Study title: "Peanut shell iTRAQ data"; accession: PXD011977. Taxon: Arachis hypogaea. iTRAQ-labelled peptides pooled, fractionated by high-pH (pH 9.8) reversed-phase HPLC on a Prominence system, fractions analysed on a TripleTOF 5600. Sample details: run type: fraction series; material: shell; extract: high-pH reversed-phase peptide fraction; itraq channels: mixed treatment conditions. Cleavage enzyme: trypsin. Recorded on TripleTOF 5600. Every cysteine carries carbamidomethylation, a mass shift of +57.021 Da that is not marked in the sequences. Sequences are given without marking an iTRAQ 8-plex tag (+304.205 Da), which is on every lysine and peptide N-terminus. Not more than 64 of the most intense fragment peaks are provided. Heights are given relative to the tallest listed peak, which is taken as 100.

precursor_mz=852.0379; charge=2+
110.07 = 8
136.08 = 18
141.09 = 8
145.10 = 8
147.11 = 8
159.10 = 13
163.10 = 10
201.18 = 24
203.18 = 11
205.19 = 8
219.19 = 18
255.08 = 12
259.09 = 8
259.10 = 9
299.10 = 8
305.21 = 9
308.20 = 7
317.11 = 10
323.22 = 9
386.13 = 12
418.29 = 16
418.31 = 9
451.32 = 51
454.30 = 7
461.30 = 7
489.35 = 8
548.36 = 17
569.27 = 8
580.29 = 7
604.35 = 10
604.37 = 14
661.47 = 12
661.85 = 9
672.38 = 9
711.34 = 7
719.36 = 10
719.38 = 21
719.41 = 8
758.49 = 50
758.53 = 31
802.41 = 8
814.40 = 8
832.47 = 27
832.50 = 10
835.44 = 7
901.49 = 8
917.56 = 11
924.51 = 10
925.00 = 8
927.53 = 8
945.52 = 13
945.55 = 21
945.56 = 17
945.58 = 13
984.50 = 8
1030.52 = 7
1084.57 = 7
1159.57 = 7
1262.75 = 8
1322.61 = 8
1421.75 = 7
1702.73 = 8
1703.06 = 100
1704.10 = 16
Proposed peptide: LADDLIPPLK - 98%
Modifications: only the fixed ones
Elemental formula: C65[13C]14H135N17[15N]2O21
Monoisotopic mass: 1702.0490 Da
Explained intensity: 26%
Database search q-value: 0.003
Marked peaks:
110.07 = 8 (unassigned)
136.08 = 18 (unassigned)
141.09 = 8 (unassigned)
145.10 = 8 (unassigned)
147.11 = 8 (unassigned)
159.10 = 13 (unassigned)
163.10 = 10 (unassigned)
201.18 = 24 (unassigned)
203.18 = 11 (unassigned)
205.19 = 8 (unassigned)
219.19 = 18 (unassigned)
255.08 = 12 (unassigned)
259.09 = 8 (unassigned)
259.10 = 9 (unassigned)
299.10 = 8 (unassigned)
305.21 = 9 (cleaved tag)
308.20 = 7 (internal-IPP)
317.11 = 10 (unassigned)
323.22 = 9 (unassigned)
386.13 = 12 (unassigned)
418.29 = 16 (b(1))
418.31 = 9 (unassigned)
451.32 = 51 (y(1))
454.30 = 7 (unassigned)
461.30 = 7 (unassigned)
489.35 = 8 (unassigned)
548.36 = 17 (unassigned)
569.27 = 8 (unassigned)
580.29 = 7 (unassigned)
604.35 = 10 (unassigned)
604.37 = 14 (b(3))
661.47 = 12 (unassigned)
661.85 = 9 (unassigned)
672.38 = 9 (unassigned)
711.34 = 7 (unassigned)
719.36 = 10 (unassigned)
719.38 = 21 (b(4))
719.41 = 8 (unassigned)
758.49 = 50 (y(4))
758.53 = 31 (unassigned)
802.41 = 8 (unassigned)
814.40 = 8 (unassigned)
832.47 = 27 (b(5))
832.50 = 10 (unassigned)
835.44 = 7 (unassigned)
901.49 = 8 (unassigned)
917.56 = 11 (a(6))
924.51 = 10 (unassigned)
925.00 = 8 (unassigned)
927.53 = 8 (b(6)-H2O)
945.52 = 13 (unassigned)
945.55 = 21 (unassigned)
945.56 = 17 (b(6))
945.58 = 13 (unassigned)
984.50 = 8 (unassigned)
1030.52 = 7 (unassigned)
1084.57 = 7 (unassigned)
1159.57 = 7 (unassigned)
1262.75 = 8 (unassigned)
1322.61 = 8 (unassigned)
1421.75 = 7 (unassigned)
1702.73 = 8 (unassigned)
1703.06 = 100 (unassigned)
1704.10 = 16 (unassigned)